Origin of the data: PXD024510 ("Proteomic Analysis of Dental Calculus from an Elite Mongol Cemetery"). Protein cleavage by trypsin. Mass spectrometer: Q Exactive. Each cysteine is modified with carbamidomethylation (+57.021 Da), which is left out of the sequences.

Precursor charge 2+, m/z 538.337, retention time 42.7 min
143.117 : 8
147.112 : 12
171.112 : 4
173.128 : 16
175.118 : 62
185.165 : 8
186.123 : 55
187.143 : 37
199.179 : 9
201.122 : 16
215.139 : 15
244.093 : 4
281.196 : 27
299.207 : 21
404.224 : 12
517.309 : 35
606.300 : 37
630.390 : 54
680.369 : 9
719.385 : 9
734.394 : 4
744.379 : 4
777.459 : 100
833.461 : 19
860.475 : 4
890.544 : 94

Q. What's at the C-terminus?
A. Arginine, written R.

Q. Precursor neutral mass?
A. Mass (neutral) 1074.659 Da, computed as (m/z − 1.00728) × 2.

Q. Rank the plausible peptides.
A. GKLFLLQTR 99%

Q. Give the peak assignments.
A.
mz,ion
175.118,y1
404.224,y3
517.309,y4
630.390,y5
777.459,y6
890.544,y7
186.123,b2
299.207,b3
281.196,b3-H2O